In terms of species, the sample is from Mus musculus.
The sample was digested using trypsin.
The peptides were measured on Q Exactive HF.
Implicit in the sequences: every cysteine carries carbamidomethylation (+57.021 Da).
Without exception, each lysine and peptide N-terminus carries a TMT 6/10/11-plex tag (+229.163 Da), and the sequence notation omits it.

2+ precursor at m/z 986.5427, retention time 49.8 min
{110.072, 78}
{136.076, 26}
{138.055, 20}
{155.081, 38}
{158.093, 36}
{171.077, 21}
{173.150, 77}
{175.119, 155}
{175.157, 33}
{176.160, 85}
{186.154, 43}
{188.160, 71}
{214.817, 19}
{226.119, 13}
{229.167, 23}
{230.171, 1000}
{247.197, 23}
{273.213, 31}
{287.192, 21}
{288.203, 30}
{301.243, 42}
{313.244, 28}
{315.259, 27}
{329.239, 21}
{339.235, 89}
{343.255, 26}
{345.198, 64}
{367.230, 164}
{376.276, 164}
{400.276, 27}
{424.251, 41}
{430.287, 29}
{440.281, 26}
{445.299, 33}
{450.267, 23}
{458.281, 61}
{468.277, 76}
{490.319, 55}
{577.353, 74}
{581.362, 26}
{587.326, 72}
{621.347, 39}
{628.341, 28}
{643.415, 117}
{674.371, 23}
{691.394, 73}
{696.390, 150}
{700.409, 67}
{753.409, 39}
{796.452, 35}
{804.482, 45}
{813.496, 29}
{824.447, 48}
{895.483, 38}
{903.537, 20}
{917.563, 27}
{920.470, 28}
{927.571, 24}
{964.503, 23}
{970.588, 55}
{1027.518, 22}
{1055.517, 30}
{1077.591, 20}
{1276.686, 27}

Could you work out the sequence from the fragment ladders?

The 2+ precursor ion, m/z 986.5427, has neutral mass 1971.071 Da.

The y series goes from the C-terminus, and its starting value is water plus a proton (19.018):
y1 376.276: +357.258 = K(+229.16)
y2 490.319: +114.043 = N
y3 577.353: +87.034 = S
y4 691.394: +114.041 = N
y5 804.482: +113.088 = L/I
y6 917.563: +113.081 = L/I
y7 1077.591: +160.028 = C(+57.02)
y? 1276.686: +199.095 = possibly A + Q (order not shown)
Remaining mass between the last y ion and MH+: 695.39 = an unread stretch

b series | from N-terminus | start H+ (1.007):
b1 367.230: +366.223 = H with the terminal +229.16
b2 468.277: +101.047 = T
b3 581.362: +113.085 = L/I
b4 696.390: +115.028 = D
b5 753.409: +57.019 = G
b6 824.447: +71.038 = A
b7 895.483: +71.036 = A
b8 1055.517: +160.034 = C(+57.02)

The sequence assigned to this spectrum is HTLDGAACLLNSNK, and its computed mass is 1971.061 Da. These steps cannot tell L from I.

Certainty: 99%
Marked peaks: 110.072 [imm(H)]; 230.171 [intact tag]; 339.235 [a1]; 367.230 [b1]; 376.276 [y1]; 440.281 [a2]; 450.267 [b2-H2O]; 468.277 [b2]; 490.319 [y2]; 577.353 [y3]; 581.362 [b3]; 674.371 [y4-NH3]; 691.394 [y4]; 696.390 [b4]; 753.409 [b5]; 796.452 [a6]; 804.482 [y5]; 824.447 [b6]; 895.483 [b7]; 917.563 [y6]; 1027.518 [a8]; 1055.517 [b8]; 1077.591 [y7]; 1276.686 [y10]